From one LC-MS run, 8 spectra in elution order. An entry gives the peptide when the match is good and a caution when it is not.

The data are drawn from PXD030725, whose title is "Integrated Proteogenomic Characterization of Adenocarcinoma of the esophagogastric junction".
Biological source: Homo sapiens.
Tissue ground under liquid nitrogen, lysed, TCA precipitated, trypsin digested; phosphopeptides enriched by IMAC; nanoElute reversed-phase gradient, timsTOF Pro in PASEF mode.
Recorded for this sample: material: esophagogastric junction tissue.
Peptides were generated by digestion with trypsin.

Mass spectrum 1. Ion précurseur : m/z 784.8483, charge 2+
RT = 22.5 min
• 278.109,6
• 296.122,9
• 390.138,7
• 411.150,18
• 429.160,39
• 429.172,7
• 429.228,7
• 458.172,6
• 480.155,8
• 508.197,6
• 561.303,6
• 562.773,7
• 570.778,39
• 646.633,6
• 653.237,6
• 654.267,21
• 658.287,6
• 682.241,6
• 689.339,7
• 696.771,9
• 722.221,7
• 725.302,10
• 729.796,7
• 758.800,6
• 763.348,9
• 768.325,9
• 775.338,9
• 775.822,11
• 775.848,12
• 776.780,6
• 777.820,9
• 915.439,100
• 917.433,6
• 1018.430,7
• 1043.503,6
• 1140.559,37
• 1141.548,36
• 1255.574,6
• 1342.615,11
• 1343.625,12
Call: [Delta:H(2)C(2)]-EASDPQPEEADGGLK
ID confidence: 0.40
Marked peaks: 296.122 (b3-H2O), 411.150 (b4-H2O), 429.160 (b4), 508.197 (b5-H2O), 570.778 (y11^2+), 654.267 (b6), 689.339 (y7), 775.848 (precursor-H2O^2+), 915.439 (y9), 1043.503 (y10), 1140.559 (y11), 1255.574 (y12), 1342.615 (y13), 1343.625 (y13 13C)

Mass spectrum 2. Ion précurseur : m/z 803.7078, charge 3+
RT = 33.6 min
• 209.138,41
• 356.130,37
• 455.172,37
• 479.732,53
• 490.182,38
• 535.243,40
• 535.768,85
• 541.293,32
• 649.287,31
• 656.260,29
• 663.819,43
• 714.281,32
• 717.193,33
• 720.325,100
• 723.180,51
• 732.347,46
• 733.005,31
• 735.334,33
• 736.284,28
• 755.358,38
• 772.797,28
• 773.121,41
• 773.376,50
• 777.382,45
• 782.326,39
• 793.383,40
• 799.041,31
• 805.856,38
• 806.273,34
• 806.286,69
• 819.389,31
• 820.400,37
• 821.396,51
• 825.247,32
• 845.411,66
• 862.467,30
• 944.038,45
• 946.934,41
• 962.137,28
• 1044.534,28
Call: SGATAC[Carbamidomethyl]VAHVDGVDLHVANTGDSR
ID confidence: 0.60
Marked peaks: 535.243 (y5), 649.287 (y6), 720.325 (y7), 819.389 (y8), 845.411 (b17^2+)

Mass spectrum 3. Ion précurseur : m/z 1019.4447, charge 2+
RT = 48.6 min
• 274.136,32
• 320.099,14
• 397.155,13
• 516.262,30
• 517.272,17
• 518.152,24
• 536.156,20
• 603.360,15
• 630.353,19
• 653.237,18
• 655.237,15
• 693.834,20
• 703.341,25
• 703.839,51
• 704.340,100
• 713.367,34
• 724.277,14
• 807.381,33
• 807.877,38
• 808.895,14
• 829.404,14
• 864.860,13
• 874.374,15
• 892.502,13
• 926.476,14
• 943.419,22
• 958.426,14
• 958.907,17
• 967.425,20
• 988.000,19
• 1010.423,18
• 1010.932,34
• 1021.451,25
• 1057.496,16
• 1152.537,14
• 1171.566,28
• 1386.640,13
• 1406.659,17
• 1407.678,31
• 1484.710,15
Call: HPHDIIDDINSGAVEC[Trioxidation]PAS
ID confidence: 0.40
Marked peaks: 274.136 (y3), 536.156 (y5-H2O), 653.237 (y6), 713.367 (b6), 724.277 (y7), 807.381 (b15^2+), 807.877 (b15^2+ 13C), 874.374 (b16-NH3^2+), 943.419 (b8), 1010.423 (precursor-H2O^2+), 1010.932 (precursor-NH3^2+), 1152.537 (b10-H2O), 1484.710 (b14)

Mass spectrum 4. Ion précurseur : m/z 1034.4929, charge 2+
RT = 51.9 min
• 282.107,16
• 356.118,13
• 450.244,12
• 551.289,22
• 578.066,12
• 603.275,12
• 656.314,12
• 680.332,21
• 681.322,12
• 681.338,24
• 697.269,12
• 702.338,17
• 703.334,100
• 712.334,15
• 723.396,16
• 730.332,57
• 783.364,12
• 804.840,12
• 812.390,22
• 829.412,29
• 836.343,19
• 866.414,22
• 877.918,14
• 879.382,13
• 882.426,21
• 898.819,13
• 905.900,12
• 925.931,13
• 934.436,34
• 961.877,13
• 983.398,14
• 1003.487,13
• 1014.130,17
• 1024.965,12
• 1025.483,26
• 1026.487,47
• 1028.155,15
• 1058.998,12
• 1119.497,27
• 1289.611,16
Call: TVGGSGDGVVTNSAWETFQR
ID confidence: 0.90
PTMs: none; Calculated monoisotopic mass: 2066.9657 Da; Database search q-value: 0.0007; From protein: Laminin subunit beta-1 (LAMB1, P07942)
Marked peaks: 450.244 (y3), 551.289 (y4), 680.332 (y5), 702.338 (a9), 712.334 (b9-H2O), 730.332 (b9), 829.412 (b10), 866.414 (y6), 925.931 (y18-NH3^2+), 934.436 (y18^2+), 1025.483 (precursor-H2O^2+), 1026.487 (b12-H2O)

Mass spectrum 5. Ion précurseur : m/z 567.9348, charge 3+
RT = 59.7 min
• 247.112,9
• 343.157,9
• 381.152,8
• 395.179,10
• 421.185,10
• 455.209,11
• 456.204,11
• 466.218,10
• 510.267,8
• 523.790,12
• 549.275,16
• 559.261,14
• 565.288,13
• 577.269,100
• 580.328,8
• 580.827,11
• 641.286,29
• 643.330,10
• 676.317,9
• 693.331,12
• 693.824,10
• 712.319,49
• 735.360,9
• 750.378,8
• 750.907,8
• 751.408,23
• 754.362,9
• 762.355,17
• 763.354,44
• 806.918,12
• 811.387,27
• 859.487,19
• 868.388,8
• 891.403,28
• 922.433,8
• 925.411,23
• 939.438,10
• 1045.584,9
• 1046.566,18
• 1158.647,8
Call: GHEGPVWQVAWAHPM
ID confidence: 0.99
PTMs: none; Calculated monoisotopic mass: 1700.7882 Da; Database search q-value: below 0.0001; From protein: Protein SEC13 homolog (SEC13, P55735)
Marked peaks: 247.112 (y2), 381.152 (b4), 421.185 (int. HEGP), 455.209 (y4), 466.218 (int. AWAH), 549.275 (a6), 559.261 (b6-H2O), 577.269 (b6), 641.286 (y5), 712.319 (y6), 735.360 (a7), 754.362 (y13^2+), 763.354 (b7), 811.387 (y7), 891.403 (b8), 922.433 (y8-NH3), 939.438 (y8)

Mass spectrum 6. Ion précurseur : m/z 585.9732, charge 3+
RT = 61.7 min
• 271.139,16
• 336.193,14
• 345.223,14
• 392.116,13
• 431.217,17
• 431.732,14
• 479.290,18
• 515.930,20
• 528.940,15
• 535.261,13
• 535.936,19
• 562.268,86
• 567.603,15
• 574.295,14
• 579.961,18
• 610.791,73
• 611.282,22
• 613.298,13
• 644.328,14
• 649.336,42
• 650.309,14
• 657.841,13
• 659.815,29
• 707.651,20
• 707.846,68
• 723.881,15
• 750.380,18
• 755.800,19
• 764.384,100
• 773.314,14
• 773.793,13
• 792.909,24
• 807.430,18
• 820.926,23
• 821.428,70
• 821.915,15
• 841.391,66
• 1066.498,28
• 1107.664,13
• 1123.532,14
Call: DHSHGPPLPQGPPPLLP
ID confidence: 0.90
PTMs: none; Calculated monoisotopic mass: 1754.9104 Da; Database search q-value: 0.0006; From protein: Histidine-rich glycoprotein (HRG, P04196)
Marked peaks: 562.268 (b11^2+), 574.295 (int. PQGPPP), 610.791 (b12^2+), 650.309 (b13-H2O^2+), 707.846 (b14^2+), 764.384 (b15^2+), 820.926 (b16^2+), 841.391 (b8), 1066.498 (b10), 1123.532 (b11)

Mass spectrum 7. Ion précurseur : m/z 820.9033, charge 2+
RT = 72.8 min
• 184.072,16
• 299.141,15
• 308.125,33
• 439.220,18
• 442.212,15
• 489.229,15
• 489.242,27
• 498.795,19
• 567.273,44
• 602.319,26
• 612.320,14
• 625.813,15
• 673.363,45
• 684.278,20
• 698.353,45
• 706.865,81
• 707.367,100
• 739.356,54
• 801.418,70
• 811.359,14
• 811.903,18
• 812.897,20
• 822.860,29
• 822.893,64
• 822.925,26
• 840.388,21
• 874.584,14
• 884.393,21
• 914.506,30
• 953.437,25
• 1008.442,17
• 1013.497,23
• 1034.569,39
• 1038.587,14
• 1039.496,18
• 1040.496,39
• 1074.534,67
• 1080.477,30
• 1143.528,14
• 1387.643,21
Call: [Delta:H(2)C(2)]-DSPIQC[Carbamidomethyl]IQAIAENR
ID confidence: 0.90
PTMs: an acetaldehyde adduct on the N-terminus and carbamidomethylation on C6; Calculated monoisotopic mass: 1639.7988 Da; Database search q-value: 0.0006; From protein: Lactotransferrin (LTF, P02788)
Marked peaks: 308.125 (b3-H2O), 439.220 (b4), 489.242 (y4), 567.273 (b5), 602.319 (y5), 612.320 (int. PIQC[Carbamidomethyl]I), 673.363 (y6), 698.353 (y12-NH3^2+), 706.865 (y12^2+), 707.367 (y12^2+ 13C), 801.418 (y7), 811.903 (precursor-H2O^2+), 840.388 (b7), 914.506 (y8), 1039.496 (b9), 1074.534 (y9)

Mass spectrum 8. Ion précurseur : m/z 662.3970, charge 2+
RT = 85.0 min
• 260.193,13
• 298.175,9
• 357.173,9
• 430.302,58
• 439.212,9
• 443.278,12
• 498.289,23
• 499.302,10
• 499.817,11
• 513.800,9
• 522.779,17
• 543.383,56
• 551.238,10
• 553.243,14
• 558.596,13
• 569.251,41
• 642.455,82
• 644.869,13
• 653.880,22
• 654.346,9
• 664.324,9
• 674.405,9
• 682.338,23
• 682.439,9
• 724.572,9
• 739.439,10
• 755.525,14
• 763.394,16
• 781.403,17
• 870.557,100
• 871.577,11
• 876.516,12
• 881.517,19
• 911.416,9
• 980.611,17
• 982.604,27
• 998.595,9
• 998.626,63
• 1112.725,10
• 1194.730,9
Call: [Delta:H(2)C(2)]-EGLQDIVIGIIK
ID confidence: 0.70
Marked peaks: 260.193 (y2), 298.175 (a3), 357.173 (int. LQD), 430.302 (y4), 499.817 (y9^2+), 543.383 (y5), 551.238 (b5-H2O), 569.251 (b5), 642.455 (y6), 653.880 (precursor-NH3^2+), 654.346 (a6), 664.324 (b6-H2O), 682.338 (b6), 755.525 (y7), 763.394 (b7-H2O), 781.403 (b7), 870.557 (y8), 980.611 (y9-H2O), 998.626 (y9)